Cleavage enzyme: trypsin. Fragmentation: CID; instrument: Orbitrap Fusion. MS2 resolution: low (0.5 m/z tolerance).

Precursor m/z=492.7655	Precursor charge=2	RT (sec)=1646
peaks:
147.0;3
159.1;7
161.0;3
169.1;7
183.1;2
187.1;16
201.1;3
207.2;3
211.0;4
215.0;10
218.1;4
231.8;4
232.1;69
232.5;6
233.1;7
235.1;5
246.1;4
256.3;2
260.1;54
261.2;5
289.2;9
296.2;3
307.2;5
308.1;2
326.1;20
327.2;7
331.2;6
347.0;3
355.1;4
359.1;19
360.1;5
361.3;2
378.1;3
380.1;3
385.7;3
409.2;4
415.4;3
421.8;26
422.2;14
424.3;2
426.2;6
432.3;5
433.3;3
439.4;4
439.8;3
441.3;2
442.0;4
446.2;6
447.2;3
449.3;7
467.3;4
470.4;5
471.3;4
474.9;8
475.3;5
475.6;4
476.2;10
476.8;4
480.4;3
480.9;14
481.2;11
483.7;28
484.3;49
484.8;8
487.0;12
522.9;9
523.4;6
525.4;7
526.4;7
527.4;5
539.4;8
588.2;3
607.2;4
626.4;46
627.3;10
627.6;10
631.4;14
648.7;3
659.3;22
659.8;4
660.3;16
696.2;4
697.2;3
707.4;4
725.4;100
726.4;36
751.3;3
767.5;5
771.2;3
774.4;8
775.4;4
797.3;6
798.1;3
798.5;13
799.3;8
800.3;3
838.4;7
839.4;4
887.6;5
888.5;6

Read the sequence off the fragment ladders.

The neutral mass is 983.516 Da for the 2+ precursor at m/z 492.7655.

We read the y series from the C-terminus, starting from water plus a proton (19.018):
y2 218.1: +199.1 = tentatively A + K/Q, order unknown
y3 289.2: +71.1 = A
y4 426.2: +137.0 = H
y5 539.4: +113.2 = L/I
y6 626.4: +87.0 = S
y7 725.4: +99.0 = V
Going from the last y ion to the whole peptide (MH+): 259.1 = tentatively C(+57.02) + V, or K/Q + M, order unknown

b ions in order from the N-terminus, measured from a proton (1.007):
b2 260.1: +259.1 = tentatively C(+57.02) + V, or K/Q + M, order unknown
b3 359.1: +99.0 = V
b4 446.2: +87.1 = S
b(n) 838.4: +392.2 = a gap of unknown composition
Last b ion to whole peptide (MH+, less water): 128.1 = K/Q

Between the cleavages of b 838.4 and y 218.1, by the precursor mass: 71.0 = A

What the steps support is (259.1 Da)VSLHAA(K/Q); they leave the rest open. L stands for leucine or isoleucine, which have the same mass.

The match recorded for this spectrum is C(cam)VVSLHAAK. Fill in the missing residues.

- C(cam)V: calculated 259.099, observed 259.1
The peptide's calculated mass is 983.522 Da.

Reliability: 0.99
Ion assignments: y2 218.1 | a2 232.1 | b2 260.1 | y3 289.2 | a3 331.2 | b3 359.1 | b3 M+1 360.1 | y4-NH3 409.2 | y4 426.2 | b4 446.2 | parent-H2O++ 483.7 | y5 539.4 | y6 626.4 | y6 M+1 627.3 | y7-H2O 707.4 | y7 725.4 | y7 M+1 726.4 | b8 838.4 | b8 M+1 839.4